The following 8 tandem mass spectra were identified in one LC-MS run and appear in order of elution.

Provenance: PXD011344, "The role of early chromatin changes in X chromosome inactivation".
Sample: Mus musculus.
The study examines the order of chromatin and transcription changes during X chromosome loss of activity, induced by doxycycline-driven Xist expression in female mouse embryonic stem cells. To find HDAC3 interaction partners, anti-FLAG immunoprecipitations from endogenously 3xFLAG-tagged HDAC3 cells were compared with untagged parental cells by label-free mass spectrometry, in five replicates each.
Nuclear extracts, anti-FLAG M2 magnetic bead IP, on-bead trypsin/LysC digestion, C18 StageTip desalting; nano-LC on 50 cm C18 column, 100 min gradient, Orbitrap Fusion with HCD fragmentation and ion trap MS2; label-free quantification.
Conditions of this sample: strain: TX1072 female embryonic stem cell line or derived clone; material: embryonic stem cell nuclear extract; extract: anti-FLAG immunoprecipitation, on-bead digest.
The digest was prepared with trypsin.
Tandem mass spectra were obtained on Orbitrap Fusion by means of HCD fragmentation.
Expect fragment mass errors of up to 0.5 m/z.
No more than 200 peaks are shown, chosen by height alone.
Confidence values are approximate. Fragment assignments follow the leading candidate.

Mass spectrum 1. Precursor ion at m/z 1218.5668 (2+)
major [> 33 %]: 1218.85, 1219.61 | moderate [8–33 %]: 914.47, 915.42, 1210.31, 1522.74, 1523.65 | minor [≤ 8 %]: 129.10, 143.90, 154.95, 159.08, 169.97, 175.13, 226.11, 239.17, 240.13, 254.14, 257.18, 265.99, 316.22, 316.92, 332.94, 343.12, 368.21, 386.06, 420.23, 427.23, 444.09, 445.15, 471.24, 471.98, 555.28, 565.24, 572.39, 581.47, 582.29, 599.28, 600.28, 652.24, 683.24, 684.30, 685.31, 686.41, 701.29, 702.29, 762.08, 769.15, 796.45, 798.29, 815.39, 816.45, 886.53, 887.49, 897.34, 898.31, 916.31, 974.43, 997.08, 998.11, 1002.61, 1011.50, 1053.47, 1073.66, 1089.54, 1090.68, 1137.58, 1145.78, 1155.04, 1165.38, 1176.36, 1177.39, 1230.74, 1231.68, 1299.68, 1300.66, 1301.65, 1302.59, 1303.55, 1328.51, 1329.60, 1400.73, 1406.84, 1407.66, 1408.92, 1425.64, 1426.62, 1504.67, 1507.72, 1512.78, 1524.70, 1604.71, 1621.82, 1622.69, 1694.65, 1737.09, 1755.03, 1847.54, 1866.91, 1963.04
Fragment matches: b7 914.47, b7 isotope 915.42, y15 1522.74, y15 isotope 1523.65, b7-NH3 897.34, b6 815.39, y6 685.31, a7 886.53, y13 1328.51, b8 1011.50, b5 701.29, b3 444.09, y15 2+ 762.08, b7-NH3 isotope 898.31, b6 isotope 816.45, y19 2+ 997.08, y13 isotope 1329.60, b4 572.39, y6 isotope 686.41, y14 1425.64, b2 316.22, y9 974.43, a10 1137.58, y4 420.23, b5-NH3 684.30, b6-NH3 798.29, b4-NH3 555.28, b5-H2O 683.24, b3-NH3 427.23, b5 isotope 702.29, y1-H2O 129.10, y15-H2O 1504.67, y16-NH3 1604.71
Top hit: WEQKENVPPGPEACSVHQEGSK (confidence 0.99)
Molecular formula: C104H158N30O36S; Calculated monoisotopic mass: 2435.1176 Da; Matched intensity: 34%; Observed mass: 2435.119 Da

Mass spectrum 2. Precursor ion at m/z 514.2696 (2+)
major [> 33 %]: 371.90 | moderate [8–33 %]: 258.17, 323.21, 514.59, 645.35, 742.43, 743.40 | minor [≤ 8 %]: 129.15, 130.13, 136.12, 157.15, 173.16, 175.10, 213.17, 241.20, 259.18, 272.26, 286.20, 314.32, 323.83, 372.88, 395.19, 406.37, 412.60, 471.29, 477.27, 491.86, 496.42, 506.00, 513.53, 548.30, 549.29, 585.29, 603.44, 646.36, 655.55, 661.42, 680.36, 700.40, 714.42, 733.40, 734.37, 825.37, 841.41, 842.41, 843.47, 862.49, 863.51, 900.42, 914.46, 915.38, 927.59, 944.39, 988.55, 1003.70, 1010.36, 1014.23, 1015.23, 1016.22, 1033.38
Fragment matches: y8 2+ 371.90, y8 742.43, y7 2+ 323.21, a2 258.17, y7 645.35, y8 isotope 743.40, y7 isotope 646.36, y6 548.30, y1 175.10, b2 286.20, y1-H2O 157.15, y5 477.27, y6 isotope 549.29
Top hit: WVPPAASGSR (confidence 0.99)
Molecular formula: C46H70N14O13; Calculated monoisotopic mass: 1026.5247 Da; Matched intensity: 63%; Observed mass: 1026.525 Da

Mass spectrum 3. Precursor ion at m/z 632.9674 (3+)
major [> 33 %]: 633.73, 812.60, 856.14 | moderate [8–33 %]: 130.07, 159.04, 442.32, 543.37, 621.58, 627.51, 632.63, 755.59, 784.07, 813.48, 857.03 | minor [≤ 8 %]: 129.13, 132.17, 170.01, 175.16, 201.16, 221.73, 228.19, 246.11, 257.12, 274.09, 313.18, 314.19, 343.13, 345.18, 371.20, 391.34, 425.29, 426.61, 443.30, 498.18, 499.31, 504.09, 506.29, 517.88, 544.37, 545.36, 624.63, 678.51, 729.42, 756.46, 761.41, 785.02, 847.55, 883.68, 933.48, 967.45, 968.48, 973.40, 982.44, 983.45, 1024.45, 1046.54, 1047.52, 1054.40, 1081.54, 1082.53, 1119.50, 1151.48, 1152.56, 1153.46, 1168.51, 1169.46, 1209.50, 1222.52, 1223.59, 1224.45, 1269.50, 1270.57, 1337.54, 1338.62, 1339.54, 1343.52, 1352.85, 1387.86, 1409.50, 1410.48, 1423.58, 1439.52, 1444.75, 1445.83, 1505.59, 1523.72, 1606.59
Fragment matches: y17 2+ 856.14, y16 2+ 812.60, immonium W 159.04, y14 2+ 755.59, y5 543.37, y15 2+ 784.07, y4 442.32, y7 729.42, y5 isotope 544.37, y1 175.16, y12 2+ 678.51, b2 274.09, y4 2+ 221.73, y14 3+ 504.09, y4 isotope 443.30, a2 246.11, b11 1168.51, y4-NH3 425.29, b11 isotope 1169.46, b3-H2O 313.18, b11-NH3 1151.48, y3 345.18, y9 973.40, b11-NH3 isotope 1152.56
Top hit: WSGGPGPREEDADTPGLR (confidence 0.99)
Molecular formula: C80H121N25O29; Calculated monoisotopic mass: 1895.8762 Da; Matched intensity: 45%; Observed mass: 1895.880 Da

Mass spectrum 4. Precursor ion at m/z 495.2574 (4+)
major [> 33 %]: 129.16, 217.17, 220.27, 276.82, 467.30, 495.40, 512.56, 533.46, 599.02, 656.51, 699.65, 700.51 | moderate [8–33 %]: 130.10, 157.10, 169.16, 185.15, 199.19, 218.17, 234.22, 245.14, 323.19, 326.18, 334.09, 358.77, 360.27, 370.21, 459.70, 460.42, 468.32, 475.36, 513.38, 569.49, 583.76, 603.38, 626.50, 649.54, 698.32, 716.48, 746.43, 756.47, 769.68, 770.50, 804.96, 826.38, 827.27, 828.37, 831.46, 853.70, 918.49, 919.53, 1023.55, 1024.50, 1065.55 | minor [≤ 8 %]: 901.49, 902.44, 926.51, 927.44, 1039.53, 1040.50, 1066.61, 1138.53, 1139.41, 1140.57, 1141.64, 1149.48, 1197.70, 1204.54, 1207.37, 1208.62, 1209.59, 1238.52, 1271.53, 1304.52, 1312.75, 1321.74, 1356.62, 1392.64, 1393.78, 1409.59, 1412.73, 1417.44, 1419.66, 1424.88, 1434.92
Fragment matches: y1-H2O 129.16, y12 2+ 699.65, y9 2+ 533.46, y10 2+ 599.02, b5 467.30, y11 2+ 656.51, b5 2+ 234.22, b4 370.21, y15 3+ 569.49, y8 2+ 459.70, y4 475.36, y8 918.49, a3 245.14, y6 2+ 358.77, y3 360.27, y5 603.38, b7-H2O 649.54, y6 716.48, y13 2+ 756.47, b7 2+ 334.09, y15 2+ 853.70, y8 isotope 919.53, y7 831.46, y9 1065.55, y14 2+ 804.96, y8-NH3 901.49, y9 isotope 1066.61
Top hit: SGKPPISDMFSDLKDGRK (confidence 0.99)
Molecular formula: C85H140N24O28S; Calculated monoisotopic mass: 1976.9990 Da; Matched intensity: 44%; Observed mass: 1977.000 Da

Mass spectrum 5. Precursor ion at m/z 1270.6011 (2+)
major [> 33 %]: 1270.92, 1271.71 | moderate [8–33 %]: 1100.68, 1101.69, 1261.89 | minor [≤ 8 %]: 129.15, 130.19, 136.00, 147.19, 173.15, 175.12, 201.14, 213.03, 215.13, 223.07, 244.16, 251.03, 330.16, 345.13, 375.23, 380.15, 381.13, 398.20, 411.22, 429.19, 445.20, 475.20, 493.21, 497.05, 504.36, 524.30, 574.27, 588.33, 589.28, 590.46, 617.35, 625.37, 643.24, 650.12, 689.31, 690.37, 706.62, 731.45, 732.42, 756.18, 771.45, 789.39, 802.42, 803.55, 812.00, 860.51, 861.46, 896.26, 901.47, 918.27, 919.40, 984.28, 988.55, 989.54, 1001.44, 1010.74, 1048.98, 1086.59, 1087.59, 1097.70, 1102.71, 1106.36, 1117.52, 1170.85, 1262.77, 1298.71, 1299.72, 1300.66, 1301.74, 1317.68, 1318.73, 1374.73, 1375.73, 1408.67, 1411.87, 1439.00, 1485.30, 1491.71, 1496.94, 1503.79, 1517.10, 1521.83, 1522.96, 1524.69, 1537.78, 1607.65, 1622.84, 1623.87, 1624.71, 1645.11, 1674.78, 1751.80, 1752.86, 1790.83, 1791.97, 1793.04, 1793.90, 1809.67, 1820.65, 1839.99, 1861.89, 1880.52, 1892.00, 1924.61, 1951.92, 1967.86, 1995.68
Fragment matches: parent-H2O 2+ 1261.89, y18 2+ 1048.98, y17 2+ 984.28, y19 2+ 1106.36, y12 1374.73, y6 731.45, y8 988.55, y20 2+ 1170.85, y7 860.51, b8-NH3 901.47, y9 1117.52, y12 isotope 1375.73, y8 isotope 989.54, y1 175.12, y3 375.23, b9-H2O 1001.44, y14 2+ 812.00, y4 504.36, b7 789.39, y7 isotope 861.46, b8 918.27, a2 173.15, b2 201.14, y6 isotope 732.42, b7-H2O 771.45, b6-H2O 643.24, b5 574.27, y5 617.35, y11 1317.68, y11 isotope 1318.73, y14 1622.84, b3 330.16, b4 445.20, y15 1751.80, y13 1521.83, y15 isotope 1752.86, y16-H2O 1861.89, y13-H2O 1503.79, y14 isotope 1623.87
Top hit: SLEDESQETFGSLEKENLESLR (confidence 0.99)
Molecular formula: C106H170N28O44; Calculated monoisotopic mass: 2539.1926 Da; Matched intensity: 24%; Observed mass: 2539.188 Da

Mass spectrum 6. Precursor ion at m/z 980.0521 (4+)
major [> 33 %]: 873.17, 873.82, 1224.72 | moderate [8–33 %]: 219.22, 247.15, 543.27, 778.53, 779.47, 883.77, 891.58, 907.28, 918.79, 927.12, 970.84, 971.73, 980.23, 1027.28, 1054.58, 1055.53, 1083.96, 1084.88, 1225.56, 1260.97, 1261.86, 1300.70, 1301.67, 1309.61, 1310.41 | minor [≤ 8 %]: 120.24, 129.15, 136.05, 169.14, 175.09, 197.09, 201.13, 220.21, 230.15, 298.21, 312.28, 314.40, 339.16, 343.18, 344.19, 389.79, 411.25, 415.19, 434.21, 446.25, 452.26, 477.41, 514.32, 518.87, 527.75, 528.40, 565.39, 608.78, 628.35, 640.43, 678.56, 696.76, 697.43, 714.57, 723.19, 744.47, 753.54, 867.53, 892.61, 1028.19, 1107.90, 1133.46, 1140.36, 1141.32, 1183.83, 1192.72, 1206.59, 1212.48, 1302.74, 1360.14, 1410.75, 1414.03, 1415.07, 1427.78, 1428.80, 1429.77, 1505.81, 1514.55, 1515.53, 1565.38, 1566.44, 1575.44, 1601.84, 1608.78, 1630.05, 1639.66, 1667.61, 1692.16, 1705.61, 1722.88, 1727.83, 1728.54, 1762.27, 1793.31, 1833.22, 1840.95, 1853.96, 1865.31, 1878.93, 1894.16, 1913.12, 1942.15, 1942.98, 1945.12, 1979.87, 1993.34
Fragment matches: y24 3+ 873.17, y34 3+ 1224.72, y17 2+ 970.84, y18 2+ 1027.28, y24 2+ 1309.61, y19 2+ 1083.96, y23 2+ 1260.97, b12 1300.70, y6 778.53, a2 219.22, y15 2+ 883.77, b12 isotope 1301.67, y25 3+ 907.28, y16 2+ 927.12, y7 891.58, b2 247.15, y6 isotope 779.47, y6 2+ 389.79, y12 2+ 714.57, y20 2+ 1140.36, y7 isotope 892.61, y25 2+ 1360.14, immonium F 120.24, b3 344.19, y22 2+ 1212.48, y7 2+ 446.25, y21 2+ 1183.83, y1 175.09, y12 1427.78, y12 isotope 1428.80
Top hit: VFPMDAKPSLLTPPGSILISSPIKPNPLDLPQLQHR (confidence 0.99)
Molecular formula: C180H294N46O49S; Calculated monoisotopic mass: 3916.1649 Da; Matched intensity: 50%; Observed mass: 3916.179 Da

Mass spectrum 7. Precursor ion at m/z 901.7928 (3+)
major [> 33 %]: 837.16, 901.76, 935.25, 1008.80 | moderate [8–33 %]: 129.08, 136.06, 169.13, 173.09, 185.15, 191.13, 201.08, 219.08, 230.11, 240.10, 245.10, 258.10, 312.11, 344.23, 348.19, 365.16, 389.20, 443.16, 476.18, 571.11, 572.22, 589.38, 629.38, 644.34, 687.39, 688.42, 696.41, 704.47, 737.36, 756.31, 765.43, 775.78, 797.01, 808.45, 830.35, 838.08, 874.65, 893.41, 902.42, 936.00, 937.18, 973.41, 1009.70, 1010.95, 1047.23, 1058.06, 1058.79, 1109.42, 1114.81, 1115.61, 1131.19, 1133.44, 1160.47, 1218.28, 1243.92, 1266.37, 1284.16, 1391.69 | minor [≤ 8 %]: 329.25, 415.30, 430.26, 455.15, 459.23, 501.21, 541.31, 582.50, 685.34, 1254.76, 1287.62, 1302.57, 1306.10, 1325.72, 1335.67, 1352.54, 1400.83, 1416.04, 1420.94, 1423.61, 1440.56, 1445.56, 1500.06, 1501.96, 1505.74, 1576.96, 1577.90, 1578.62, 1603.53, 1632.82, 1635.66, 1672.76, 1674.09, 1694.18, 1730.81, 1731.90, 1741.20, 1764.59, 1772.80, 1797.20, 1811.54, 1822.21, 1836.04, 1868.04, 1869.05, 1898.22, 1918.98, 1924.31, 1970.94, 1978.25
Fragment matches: y16 2+ 935.25, y14 2+ 837.16, y17 2+ 1008.80, y18 2+ 1058.06, b16-H2O 2+ 893.41, b5 589.38, b4 476.18, y19 2+ 1114.81, y9 1160.47, b2 219.08, b5-NH3 572.22, a2 191.13, b3 348.19, y11-H2O 2+ 687.39, y2 312.11, b2-H2O 201.08, b5-H2O 571.11, y11 2+ 696.41, y11 1391.69, b4-NH3 459.23, y4 541.31
Top hit: SMEQIVFPVPAICQFLTEETKHR (confidence 0.99)
Molecular formula: C121H191N31O35S2; Calculated monoisotopic mass: 2702.3560 Da; Matched intensity: 38%; Observed mass: 2702.357 Da

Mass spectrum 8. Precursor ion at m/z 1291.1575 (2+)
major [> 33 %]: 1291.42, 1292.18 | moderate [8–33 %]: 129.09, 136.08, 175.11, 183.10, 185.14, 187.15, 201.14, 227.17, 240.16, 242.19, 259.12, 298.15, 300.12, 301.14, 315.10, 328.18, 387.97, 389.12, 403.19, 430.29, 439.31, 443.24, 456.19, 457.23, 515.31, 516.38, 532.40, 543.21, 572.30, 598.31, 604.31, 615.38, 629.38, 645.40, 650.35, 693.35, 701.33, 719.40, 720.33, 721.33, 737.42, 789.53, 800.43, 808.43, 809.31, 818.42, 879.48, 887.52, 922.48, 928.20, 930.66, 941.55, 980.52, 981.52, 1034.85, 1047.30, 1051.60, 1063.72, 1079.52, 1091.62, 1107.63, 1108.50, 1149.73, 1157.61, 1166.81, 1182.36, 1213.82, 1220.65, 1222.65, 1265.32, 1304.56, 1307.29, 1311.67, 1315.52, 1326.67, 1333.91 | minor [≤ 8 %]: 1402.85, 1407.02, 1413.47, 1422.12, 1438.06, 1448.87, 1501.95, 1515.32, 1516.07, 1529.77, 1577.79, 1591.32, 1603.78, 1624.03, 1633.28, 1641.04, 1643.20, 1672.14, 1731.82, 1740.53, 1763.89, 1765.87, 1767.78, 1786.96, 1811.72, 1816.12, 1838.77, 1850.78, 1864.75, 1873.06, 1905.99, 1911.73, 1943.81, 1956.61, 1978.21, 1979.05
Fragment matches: y9 1107.63, y9 isotope 1108.50, y10 1220.65, a2 or y1-H2O 129.09, immonium Y 136.08, y5 645.40, b5-H2O 439.31, b7-H2O 701.33, b8 818.42, b7 719.40, y4 516.38, y7 887.52, b5 457.23, b6 604.31, b8-H2O 800.43, y3 403.19, y11 1333.91, y13 2+ 789.53, y12 1448.87, y13 1577.79, y15 1763.89, y17 isotope 1979.05, y17 1978.21
Top hit: VGQTAFDVADEDILGYLEELQKK (confidence 0.99)
Molecular formula: C115H181N27O40; Calculated monoisotopic mass: 2580.2959 Da; Matched intensity: 22%; Observed mass: 2580.300 Da